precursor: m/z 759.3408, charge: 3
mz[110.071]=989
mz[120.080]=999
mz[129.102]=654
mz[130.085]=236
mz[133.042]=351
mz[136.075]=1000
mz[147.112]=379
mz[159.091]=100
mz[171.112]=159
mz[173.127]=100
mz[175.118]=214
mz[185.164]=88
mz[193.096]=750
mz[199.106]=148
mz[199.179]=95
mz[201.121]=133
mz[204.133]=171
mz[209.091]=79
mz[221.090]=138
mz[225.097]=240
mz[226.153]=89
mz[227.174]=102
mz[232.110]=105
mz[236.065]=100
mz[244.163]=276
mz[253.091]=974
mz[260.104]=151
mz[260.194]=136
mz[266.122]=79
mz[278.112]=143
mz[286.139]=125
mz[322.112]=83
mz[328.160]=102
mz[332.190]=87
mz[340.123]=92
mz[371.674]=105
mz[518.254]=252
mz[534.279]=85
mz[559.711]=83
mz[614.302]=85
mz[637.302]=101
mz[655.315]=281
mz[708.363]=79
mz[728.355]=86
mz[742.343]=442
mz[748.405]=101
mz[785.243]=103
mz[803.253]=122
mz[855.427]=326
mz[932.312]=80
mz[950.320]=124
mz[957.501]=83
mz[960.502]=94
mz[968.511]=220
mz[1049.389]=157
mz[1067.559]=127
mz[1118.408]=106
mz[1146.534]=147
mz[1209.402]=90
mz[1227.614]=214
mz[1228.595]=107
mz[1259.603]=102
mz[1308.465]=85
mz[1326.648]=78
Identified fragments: immonium F = 120.08, immonium H = 110.07, b2 = 253.09, y1-H2O = 129.10, y7 = 742.34, y1 = 147.11, immonium C(cam) = 133.04, y8 = 855.43, y6 = 655.32, y5 = 518.25, a2 = 225.10, y1-NH3 = 130.09, y9 = 968.51, y11 = 1227.61, y2 = 204.13, b9 = 1049.39, internal-VC[+57.0215] = 260.10, b4^2+ = 221.09, internal-LS = 201.12, b8 = 950.32, b7 = 803.25, y7^2+ = 371.67, internal-VC[+57.0215]-CO = 232.11, b7-H2O = 785.24, y6^2+ = 328.16, internal-LL = 227.17, y6-H2O = 637.30, internal-LS-CO = 173.13, internal-LL-CO = 199.18, b3 = 340.12, y3 = 332.19, y11^2+ = 614.30, b3-H2O = 322.11, b8-H2O = 932.31
First choice: DHSTC[+57.0215]DSFVC[+57.0215]VLLSHGEQGK 0.99
Modifications: carbamidomethylation on C5 and carbamidomethylation on C10 | Molecular formula: C94H146N28O34S2 | Calculated monoisotopic mass: 2274.9998 Da | Bond coverage: 14 of 19 | Neutral mass: 2275.001 Da | Order not fixed by the main ion series: D1-H2, C5-S7, C10-V11, G16-E17

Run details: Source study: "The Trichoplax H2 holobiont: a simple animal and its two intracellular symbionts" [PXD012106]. Species of origin: Trichoplax sp. H2. Recorded for this sample: material: whole animals. Proteins were subjected to digestion with trypsin. Instrument: Q Exactive, HCD.